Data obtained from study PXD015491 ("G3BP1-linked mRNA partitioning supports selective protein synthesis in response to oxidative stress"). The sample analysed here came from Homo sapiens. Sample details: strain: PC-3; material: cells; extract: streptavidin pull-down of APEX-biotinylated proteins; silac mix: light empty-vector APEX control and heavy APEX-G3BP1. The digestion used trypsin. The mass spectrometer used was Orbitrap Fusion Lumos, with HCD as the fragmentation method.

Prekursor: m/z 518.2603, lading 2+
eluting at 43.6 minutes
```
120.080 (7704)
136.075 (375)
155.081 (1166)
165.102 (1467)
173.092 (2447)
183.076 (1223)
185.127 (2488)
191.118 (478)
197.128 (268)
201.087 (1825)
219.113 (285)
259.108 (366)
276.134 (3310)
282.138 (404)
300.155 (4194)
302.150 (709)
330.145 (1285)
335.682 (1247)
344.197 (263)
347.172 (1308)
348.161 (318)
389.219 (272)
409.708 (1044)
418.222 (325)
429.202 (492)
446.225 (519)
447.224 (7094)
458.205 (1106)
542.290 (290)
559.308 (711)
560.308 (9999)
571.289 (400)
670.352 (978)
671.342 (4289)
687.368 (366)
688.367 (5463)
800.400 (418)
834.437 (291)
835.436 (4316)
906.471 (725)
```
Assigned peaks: 120.080 immonium F, 173.092 a2, 183.076 b2-H2O, 185.127 y1, 191.118 internal-AF-CO, 201.087 b2, 219.113 internal-AF, 276.134 internal-FQ, 300.155 y2, 330.145 b3-H2O, 335.682 y5-H2O(2+), 347.172 internal-AFQ, 389.219 internal-FQL, 409.708 y6-NH3(2+), 418.222 y6(2+), 447.224 y3, 458.205 b4-H2O, 560.308 y4, 571.289 b5-H2O, 670.352 y5-H2O, 671.342 y5-NH3, 688.367 y5, 835.436 y6, 906.471 y7
Best candidate: EAFQLFDR[+10.0083] (prob. 0.99)
Molecular formula: C41[13C]6H68N8[15N]4O14; Source protein: Myosin light polypeptide 6 (MYL6, P60660)